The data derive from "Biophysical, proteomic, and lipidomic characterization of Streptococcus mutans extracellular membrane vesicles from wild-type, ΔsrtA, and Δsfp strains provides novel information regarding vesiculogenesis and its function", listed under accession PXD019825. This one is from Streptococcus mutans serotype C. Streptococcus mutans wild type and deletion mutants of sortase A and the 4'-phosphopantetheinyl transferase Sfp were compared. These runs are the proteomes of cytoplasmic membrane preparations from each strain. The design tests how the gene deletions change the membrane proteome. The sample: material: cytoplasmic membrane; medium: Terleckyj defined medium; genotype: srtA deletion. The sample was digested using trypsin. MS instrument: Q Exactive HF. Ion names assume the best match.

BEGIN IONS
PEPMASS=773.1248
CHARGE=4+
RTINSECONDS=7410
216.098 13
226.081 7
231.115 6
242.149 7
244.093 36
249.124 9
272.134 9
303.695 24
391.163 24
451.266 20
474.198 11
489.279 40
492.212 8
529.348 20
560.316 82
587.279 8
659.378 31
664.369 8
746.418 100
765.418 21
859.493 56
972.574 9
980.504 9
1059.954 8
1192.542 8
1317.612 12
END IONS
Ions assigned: 489.279 = y4; 560.316 = y5 +A; 659.378 = y6 +V; 746.418 = y7 +S; 859.493 = y8 +L; 972.574 = y9 +L; 244.093 = b2 +NE; 391.163 = b3 +F; 492.212 = b4 +T; 272.134 = y2-NH3; 226.081 = b2-H2O; 474.198 = b4-H2O; 216.098 = a2; 231.115 = FT-H2O internal; 249.124 = FT internal; 587.279 = PINFD internal
Best hit: NEFTFYDEDGKPINFDNALLSVASLNR, 0.90
Modified residues: none
Formula: C138H205N35O46
Mass error: -2.5 ppm
Matched intensity: 77%
Backbone bonds with an ion: 9 of 26
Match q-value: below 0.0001
Organism: Streptococcus mutans
Observed mass: 3088.470 Da